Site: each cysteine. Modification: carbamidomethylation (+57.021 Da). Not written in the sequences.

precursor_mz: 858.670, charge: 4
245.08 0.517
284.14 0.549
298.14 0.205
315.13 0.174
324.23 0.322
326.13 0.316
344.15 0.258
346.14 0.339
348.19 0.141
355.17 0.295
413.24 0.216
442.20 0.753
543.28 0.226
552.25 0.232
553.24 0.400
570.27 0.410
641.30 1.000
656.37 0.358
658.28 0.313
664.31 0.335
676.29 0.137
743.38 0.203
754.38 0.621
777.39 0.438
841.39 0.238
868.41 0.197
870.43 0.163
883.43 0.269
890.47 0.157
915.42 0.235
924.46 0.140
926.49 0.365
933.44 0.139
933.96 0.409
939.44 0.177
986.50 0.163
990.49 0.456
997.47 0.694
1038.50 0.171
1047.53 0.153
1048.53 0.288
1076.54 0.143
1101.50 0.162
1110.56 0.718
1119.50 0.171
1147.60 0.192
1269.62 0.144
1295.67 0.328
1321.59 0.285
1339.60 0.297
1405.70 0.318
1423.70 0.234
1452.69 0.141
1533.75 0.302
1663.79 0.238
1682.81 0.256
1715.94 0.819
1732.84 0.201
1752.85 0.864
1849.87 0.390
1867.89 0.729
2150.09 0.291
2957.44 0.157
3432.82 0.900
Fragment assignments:
284.14,y3
355.17,y4
442.20,y5
570.27,y6
641.30,y7
754.38,y8
883.43,y9
997.47,y10
1110.56,y11
1295.67,y13
1752.85,y17
933.96,y18++
990.49,y19++
2150.09,y21
245.08,b2
344.15,b3
676.29,b6
933.44,b8
1119.50,b9
1339.60,b11
1452.69,b12
552.25,y6-H2O
553.24,y6-NH3
1405.70,y14-H2O
1663.79,y16-H2O
868.41,y17-NH3++
1849.87,y18-NH3
1038.50,y20-NH3++
326.13,b3-H2O
658.28,b6-H2O
915.42,b8-H2O
1101.50,b9-H2O
1321.59,b11-H2O
1732.84,b15-H2O
315.13,int(NAE)
Peptide: EDVANFKEWYGLLNAEEQGKLNELAQSAGHA [confident, 99%]
Modifications: none
Chemical formula: C151H227N41O51
Neutral mass: 3430.651 Da

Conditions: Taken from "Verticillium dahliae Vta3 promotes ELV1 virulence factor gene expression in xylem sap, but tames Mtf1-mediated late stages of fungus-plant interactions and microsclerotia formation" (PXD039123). Sample origin: Verticillium dahliae JR2. Recorded for this sample: strain: JR2; material: mycelium; medium: potato dextrose medium; time: 5 days growth; extract: GFP-Trap pull-down eluate. Protein digestion was performed with trypsin. Measurements were performed with Q Exactive HF as the instrument. Where isotope peaks gave a fragment's charge, it was converted to its singly charged m/z.